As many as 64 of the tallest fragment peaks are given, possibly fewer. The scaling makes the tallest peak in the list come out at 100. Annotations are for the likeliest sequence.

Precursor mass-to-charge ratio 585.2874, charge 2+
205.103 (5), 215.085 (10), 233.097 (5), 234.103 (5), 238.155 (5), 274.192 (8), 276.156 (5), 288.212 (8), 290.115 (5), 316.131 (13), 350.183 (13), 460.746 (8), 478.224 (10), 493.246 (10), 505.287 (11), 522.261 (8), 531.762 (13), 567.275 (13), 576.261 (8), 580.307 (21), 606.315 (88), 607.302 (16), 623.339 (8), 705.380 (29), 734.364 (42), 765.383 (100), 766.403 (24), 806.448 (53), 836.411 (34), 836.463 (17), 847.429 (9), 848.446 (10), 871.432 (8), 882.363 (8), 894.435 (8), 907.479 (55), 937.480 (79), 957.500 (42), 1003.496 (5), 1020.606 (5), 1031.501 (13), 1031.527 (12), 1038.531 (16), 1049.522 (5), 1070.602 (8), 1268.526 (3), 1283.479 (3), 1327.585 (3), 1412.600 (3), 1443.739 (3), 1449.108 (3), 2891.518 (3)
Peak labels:
580.307 → y4+
765.383 → y6+ +GQ
836.411 → y7+ +A
937.480 → y8+ +T
1038.531 → y9+ +T
233.097 → b2+ +MT
882.363 → b8+
215.085 → b2-H2O+
316.131 → b3-H2O+
205.103 → a2+
Best match: MTTAGQYELR
Reliability: 0.99
PTMs: none
Chemical formula: C49H80N14O17S
Theoretical neutral mass: 1168.5547 Da
Intensity explained: 32%
Cleavages seen: 6 of 9
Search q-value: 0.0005
Order not fixed by the main ion series: G5-Q6, Y7-E8, L9-R10

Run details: The sample derives from Oncorhynchus mykiss. The protein sample was treated with trypsin for digestion. Instrument: TripleTOF 5600.